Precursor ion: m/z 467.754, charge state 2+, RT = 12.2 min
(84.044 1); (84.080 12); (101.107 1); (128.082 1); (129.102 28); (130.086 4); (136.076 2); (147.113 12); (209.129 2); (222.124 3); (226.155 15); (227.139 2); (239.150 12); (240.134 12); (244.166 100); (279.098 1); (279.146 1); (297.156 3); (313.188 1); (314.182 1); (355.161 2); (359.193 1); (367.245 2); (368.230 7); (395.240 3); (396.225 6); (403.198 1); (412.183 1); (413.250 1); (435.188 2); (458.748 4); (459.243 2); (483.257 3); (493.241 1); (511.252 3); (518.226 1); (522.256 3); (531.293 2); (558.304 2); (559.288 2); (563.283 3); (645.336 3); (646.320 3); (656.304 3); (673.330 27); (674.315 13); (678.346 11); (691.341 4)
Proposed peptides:
1) QKGVYDPK - 0.99
Modified residues: none; Theoretical neutral mass: 933.4920 Da; Cleavages seen: 6 of 7; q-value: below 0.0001; Precursor neutral mass: 933.493 Da
Matched peaks:
84.044: imm Q-NH3
84.080: imm K-NH3
101.107: imm K
129.102: y1-H2O
130.086: y1-NH3
136.076: imm Y
147.113: y1
226.155: y2-H2O
227.139: y2-NH3
239.150: b2-H2O
240.134: b2-NH3
244.166: y2
279.098: int(YD)
297.156: b3-NH3
314.182: b3
359.193: y3
395.240: b4-H2O
396.225: b4-NH3
413.250: b4
435.188: int(GVYD)
458.748: precursor-H2O^2
459.243: precursor-NH3^2
522.256: y4
558.304: b5-H2O
559.288: b5-NH3
673.330: b6-H2O
674.315: b6-NH3
678.346: y6
691.341: b6

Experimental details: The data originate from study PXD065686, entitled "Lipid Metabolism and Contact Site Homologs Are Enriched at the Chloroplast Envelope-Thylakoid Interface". Source organism: Lathyrus oleraceus. Proteins were proteolysed with trypsin. Instrument = Orbitrap Eclipse.